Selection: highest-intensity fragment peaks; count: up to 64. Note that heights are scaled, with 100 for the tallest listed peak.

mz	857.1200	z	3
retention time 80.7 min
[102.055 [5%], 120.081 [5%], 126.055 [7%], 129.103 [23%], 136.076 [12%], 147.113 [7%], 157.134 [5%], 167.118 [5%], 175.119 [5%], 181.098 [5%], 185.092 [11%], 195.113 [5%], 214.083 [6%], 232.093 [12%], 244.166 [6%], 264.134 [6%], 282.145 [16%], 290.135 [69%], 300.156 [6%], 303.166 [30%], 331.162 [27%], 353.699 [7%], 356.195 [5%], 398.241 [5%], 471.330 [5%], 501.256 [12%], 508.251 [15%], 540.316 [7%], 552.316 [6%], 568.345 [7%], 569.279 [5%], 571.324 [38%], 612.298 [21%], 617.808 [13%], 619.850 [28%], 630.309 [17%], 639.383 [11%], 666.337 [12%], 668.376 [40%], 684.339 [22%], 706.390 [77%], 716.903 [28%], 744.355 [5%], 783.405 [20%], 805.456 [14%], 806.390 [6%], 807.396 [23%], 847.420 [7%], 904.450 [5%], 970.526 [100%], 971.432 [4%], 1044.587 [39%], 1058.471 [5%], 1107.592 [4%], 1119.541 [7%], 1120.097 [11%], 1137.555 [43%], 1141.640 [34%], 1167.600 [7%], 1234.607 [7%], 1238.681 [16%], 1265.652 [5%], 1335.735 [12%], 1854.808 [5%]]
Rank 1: SSGVPTTPPQAGGPPPPPAAVPGPGPGPK - very strong
Formula: C116H181N31O35
Calculated mass: 2568.3336 Da
Precursor mass error: +1.8 ppm
Share of listed intensity explained: 69%
Backbone bonds with an ion: 14 of 28
From protein: Splicing factor, proline- and glutamine-rich (SFPQ, P23246)
Position in protein: 171-199
Neutral mass: 2568.338 Da
Residues the ladder does not order: S1-G3, P5-T7, P8-G13, P18-A20, P22-G23, P24-G25, P26-G27
Fragment assignments:
| m/z | ion |
|---|---|
| 129.103 | y(1)-H2O |
| 147.113 | y(1) |
| 167.118 | internal PP-CO |
| 195.113 | internal PP |
| 214.083 | b(3)-H2O |
| 232.093 | b(3) |
| 244.166 | y(2) |
| 282.145 | internal PTT-H2O |
| 300.156 | internal PTT |
| 303.166 | a(4) |
| 331.162 | b(4) |
| 353.699 | y(8)++ |
| 398.241 | y(4) |
| 508.251 | internal PPQAGG |
| 552.316 | y(6) |
| 571.324 | y(13)++ |
| 612.298 | b(7)-H2O |
| 619.850 | y(14)++ |
| 630.309 | b(7) |
| 668.376 | y(15)++ |
| 706.390 | y(8) |
| 716.903 | y(16)++ |
| 805.456 | y(9) |
| 970.526 | y(22)++ |
| 1044.587 | y(12) |
| 1119.541 | b(13)-H2O |
| 1120.097 | y(25)++ |
| 1137.555 | b(13) |
| 1141.640 | y(13) |
| 1234.607 | b(14) |
| 1238.681 | y(14) |
| 1335.735 | y(15) |

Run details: Species sampled: Homo sapiens. Recorded for this sample: strain: K562; material: nuclear fraction; extract: total protein; method: nanoLC-MS/MS Q Exactive Plus, data-dependent. These are HCD spectra.